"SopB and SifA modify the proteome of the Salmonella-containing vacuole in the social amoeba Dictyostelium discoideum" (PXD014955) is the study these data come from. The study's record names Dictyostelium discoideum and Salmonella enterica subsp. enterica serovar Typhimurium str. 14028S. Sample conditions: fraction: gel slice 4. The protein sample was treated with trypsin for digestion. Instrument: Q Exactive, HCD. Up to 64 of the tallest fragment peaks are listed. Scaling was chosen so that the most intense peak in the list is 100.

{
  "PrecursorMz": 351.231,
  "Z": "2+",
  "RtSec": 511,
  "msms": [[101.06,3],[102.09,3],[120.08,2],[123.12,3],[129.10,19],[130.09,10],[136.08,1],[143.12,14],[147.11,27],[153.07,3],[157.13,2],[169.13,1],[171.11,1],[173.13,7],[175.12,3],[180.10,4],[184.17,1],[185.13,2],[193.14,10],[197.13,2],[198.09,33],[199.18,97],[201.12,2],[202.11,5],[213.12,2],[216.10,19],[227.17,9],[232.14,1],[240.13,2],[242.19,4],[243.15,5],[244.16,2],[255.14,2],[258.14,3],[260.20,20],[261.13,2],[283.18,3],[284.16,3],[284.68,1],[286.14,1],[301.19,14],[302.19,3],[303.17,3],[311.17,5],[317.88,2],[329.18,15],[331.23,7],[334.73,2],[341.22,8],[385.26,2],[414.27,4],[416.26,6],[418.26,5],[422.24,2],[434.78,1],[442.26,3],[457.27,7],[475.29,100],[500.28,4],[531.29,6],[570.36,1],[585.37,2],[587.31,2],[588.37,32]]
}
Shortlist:
1) LIGSALK: confident
Modifications: none; Elemental formula: C32H60N8O9; Theoretical neutral mass: 700.4483 Da; Explained intensity: 77%; Bond coverage: 6 of 6; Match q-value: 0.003; Order not shown by the fragments: none
Annotation:
| m/z | ion |
|---|---|
| 129.10 | y1-H2O+ |
| 130.09 | y1-NH3+ |
| 143.12 | int. IG-CO |
| 147.11 | y1+ |
| 157.13 | int. AL-CO |
| 171.11 | int. IG |
| 185.13 | int. AL |
| 198.09 | int. GSA-H2O |
| 199.18 | a2+ |
| 201.12 | y4-NH3++ |
| 216.10 | int. GSA |
| 227.17 | b2+ |
| 240.13 | int. IGS-H2O |
| 242.19 | y2-H2O+ |
| 258.14 | int. IGS |
| 260.20 | y2+ |
| 329.18 | int. IGSA |
| 331.23 | y3+ |
| 414.27 | a5+ |
| 418.26 | y4+ |
| 442.26 | b5+ |
| 457.27 | y5-H2O+ |
| 475.29 | y5+ |
| 570.36 | y6-H2O+ |
| 588.37 | y6+ |